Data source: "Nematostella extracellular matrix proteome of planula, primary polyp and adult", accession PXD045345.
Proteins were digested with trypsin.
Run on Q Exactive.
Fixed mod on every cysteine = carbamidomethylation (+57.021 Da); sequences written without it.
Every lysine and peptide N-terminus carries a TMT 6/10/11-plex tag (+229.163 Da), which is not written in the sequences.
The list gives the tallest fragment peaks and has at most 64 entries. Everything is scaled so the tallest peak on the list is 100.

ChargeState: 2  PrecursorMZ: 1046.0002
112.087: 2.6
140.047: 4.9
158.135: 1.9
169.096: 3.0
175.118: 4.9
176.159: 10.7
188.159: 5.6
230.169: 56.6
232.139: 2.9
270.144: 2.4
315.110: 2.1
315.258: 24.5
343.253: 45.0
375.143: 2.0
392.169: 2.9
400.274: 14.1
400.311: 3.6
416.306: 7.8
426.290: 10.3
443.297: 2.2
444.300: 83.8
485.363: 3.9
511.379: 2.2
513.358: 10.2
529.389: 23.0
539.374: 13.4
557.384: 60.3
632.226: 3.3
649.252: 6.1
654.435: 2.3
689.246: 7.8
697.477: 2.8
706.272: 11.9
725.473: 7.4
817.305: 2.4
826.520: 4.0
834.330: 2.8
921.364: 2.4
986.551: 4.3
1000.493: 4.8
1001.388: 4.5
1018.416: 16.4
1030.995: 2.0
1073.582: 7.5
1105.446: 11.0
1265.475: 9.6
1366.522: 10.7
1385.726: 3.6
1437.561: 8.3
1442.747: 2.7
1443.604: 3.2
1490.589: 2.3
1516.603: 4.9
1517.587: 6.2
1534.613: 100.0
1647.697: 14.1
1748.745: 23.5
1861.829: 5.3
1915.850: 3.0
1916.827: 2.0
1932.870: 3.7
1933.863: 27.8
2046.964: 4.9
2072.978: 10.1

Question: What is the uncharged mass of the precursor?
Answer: 2089.986 Da, from (m/z − 1.00728) × 2.

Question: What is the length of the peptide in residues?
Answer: A total of 17 residues.

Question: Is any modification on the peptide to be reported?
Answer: No, none.

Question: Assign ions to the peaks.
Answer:
  175.118 y1
  232.139 y2
  392.169 y3
  649.252 y5
  706.272 y6
  834.330 y7
  921.364 y8
  1018.416 y9
  1105.446 y10
  1265.475 y11
  1366.522 y12
  1437.561 y13
  1534.613 y14
  1647.697 y15
  1748.745 y16
  343.253 b1
  444.300 b2
  557.384 b3
  654.435 b4
  725.473 b5
  826.520 b6
  986.551 b7
  1073.582 b8
  1385.726 b11
  1442.747 b12
  375.143 y3-NH3
  632.226 y5-NH3
  689.246 y6-NH3
  817.305 y7-NH3
  1001.388 y9-NH3
  1516.603 y14-H2O
  1517.587 y14-NH3
  426.290 b2-H2O
  539.374 b3-H2O
  315.258 a1
  416.306 a2
  529.389 a3
  697.477 a5
  169.096 int. PA
  270.144 int. PAT
  315.110 int. GPC
  112.087 immonium R-NH3
  230.169 intact tag

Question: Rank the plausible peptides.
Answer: LTLPATCSPSQGPCCGR
Estimated confidence: 0.99